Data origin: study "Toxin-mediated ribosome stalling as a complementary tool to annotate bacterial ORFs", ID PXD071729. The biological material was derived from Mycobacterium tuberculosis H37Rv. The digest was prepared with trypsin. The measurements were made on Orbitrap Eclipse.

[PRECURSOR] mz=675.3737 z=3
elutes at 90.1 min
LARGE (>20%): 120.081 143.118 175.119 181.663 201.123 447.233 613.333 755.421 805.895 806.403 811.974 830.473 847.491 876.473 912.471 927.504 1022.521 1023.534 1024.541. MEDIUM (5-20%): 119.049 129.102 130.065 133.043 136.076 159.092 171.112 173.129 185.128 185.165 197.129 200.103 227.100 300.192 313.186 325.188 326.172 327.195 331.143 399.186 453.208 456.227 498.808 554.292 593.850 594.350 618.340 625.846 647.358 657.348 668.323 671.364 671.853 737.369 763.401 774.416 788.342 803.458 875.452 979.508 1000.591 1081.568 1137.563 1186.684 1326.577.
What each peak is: y(17)^2 at 927.50, y(16)^2 at 847.49, y(7) at 830.47, b(10) at 1024.54, a(2) at 143.12, y(1) at 175.12, y(15)^2 at 811.97, y(14)^2 at 755.42, b(6) at 671.36, b(11) at 1081.57, b(2) at 171.11, b(3) at 331.14, Imm-C(cam) at 133.04, y(9) at 1000.59, y(15)-NH3^2 at 803.46
Peptide call: GIC[Carbamidomethyl]ALRPGAQGISENIIVR (99%)
Elemental formula: C86H150N28O26S
Calculated monoisotopic mass: 2023.0997 Da
Precursor error: -0.2 ppm
Explained intensity: 38%
Bond coverage: 9 of 18
Protein: Polyphosphate kinase (ppk, P9WHV9)
Residues: 625-643
Measured neutral mass: 2023.099 Da